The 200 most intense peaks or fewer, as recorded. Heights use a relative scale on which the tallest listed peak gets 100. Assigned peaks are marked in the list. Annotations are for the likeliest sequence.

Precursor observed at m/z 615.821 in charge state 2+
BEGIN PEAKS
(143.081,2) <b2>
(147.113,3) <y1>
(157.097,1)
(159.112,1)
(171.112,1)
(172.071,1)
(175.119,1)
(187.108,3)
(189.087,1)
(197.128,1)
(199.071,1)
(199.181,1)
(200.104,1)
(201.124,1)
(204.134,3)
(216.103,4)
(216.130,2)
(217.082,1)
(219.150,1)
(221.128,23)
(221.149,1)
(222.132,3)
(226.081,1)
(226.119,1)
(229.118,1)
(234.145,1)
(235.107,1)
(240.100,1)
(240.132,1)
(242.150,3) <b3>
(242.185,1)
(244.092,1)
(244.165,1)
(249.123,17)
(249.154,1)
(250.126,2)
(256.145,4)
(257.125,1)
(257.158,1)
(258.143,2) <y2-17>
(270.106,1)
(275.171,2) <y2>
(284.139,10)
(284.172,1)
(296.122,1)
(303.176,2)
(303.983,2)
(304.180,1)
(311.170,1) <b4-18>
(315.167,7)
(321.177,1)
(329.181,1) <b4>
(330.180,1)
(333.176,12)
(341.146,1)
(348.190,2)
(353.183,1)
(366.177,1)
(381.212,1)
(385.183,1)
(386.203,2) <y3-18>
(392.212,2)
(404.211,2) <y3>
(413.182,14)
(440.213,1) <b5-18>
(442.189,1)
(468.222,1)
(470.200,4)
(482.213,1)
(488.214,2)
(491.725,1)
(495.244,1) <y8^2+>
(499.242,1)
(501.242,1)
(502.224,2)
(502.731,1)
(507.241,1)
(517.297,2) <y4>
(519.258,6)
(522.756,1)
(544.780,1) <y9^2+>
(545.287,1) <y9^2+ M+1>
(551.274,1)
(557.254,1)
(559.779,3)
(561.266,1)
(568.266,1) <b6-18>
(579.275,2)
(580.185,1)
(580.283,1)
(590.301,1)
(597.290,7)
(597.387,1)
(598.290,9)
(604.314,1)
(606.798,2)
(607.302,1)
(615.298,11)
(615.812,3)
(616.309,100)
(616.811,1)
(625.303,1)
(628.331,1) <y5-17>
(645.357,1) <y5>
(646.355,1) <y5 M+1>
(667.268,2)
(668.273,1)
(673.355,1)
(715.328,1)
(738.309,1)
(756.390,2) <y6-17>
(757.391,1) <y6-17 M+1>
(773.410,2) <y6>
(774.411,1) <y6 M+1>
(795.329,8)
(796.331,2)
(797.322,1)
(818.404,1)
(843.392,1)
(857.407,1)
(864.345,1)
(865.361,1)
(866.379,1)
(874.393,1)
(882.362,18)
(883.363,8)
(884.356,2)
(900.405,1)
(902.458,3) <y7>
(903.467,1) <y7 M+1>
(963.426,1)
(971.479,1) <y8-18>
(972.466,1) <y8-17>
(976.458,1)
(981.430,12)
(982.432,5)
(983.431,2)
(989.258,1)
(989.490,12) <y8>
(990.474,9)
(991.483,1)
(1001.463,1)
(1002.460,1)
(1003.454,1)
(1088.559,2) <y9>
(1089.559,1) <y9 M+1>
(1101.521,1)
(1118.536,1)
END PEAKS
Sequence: AAVSEQQLEQK (confident, 99%)
Calculated mass: 1229.6252 Da
Explained intensity: 12%
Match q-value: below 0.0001
Source protein: Nuclear receptor corepressor 1 (NCOR1, A0AAA9RZH3)
Residues: 1920-1930
Organism: Bos taurus
Measured neutral mass: 1229.627 Da
Order not shown by the fragments: none
Probably mixed in: TFVSGAC[+57.0215]DASSK, 2+, precursor 615.28. Ions: 234.15 -> y2, 249.12 -> b2, 321.18 -> y3, 348.19 -> b3, 392.21 -> y4, 507.24 -> y5, 667.27 -> y6, 738.31 -> y7, 795.33 -> y8, 882.36 -> y9, 981.43 -> y10

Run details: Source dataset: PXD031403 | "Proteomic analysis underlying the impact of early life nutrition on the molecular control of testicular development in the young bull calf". The sample was sourced from Bos taurus. The peptides come from proteins digested with trypsin. Note that the data were acquired on Q Exactive with HCD fragmentation.